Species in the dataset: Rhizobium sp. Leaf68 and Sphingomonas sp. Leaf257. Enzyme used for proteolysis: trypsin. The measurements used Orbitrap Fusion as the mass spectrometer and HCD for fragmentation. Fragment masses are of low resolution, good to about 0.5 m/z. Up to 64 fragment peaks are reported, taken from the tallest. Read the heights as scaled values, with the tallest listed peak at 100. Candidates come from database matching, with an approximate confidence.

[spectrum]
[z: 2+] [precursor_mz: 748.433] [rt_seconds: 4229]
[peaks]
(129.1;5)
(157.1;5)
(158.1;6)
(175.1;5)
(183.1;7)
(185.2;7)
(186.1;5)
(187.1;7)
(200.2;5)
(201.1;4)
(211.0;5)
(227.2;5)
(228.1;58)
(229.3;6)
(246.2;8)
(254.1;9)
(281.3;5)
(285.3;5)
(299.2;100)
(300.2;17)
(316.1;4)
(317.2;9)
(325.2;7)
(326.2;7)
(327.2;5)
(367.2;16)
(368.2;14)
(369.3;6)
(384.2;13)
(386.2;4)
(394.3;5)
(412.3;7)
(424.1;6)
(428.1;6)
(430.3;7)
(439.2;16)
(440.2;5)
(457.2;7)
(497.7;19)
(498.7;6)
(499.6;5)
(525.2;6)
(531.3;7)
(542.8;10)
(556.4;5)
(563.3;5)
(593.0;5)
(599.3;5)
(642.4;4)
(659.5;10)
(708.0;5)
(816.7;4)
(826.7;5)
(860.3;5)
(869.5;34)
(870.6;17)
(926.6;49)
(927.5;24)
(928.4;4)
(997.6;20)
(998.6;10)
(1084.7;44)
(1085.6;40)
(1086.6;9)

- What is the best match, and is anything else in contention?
  1. INAISAGPIQTLAAR (prob. 99%)

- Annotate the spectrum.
  175.1 (y1 +R); 246.2 (y2 +A); 317.2 (y3 +A); 430.3 (y4 +L); 531.3 (y5 +T); 659.5 (y6 +Q); 869.5 (y8 +PI); 926.6 (y9 +G); 997.6 (y10 +A); 1084.7 (y11 +S); 542.8 (y11^2); 228.1 (b2 +IN); 299.2 (b3 +A); 157.1 (y1-H2O); 158.1 (y1-NH3); 642.4 (y6-NH3); 211.0 (b2-NH3); 281.3 (b3-H2O); 394.3 (b4-H2O); 200.2 (a2); 384.2 (a4); 870.6 (y8 isotope); 927.5 (y9 isotope); 998.6 (y10 isotope)

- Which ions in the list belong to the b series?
  b2 and b3.

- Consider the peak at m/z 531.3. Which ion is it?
  The peak at m/z 531.3 is assigned to y5, which represents the last 5 residues (TLAAR), charge 1+.

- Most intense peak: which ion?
  m/z 299.2 is b3: the first 3 residues (INA), charge 1+.

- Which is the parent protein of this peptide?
  Enoyl-[acyl-carrier-protein] reductase [NADH] (fabI, A0ABU5LVH6, Sphingomonas sanguinis), residues 180 to 194.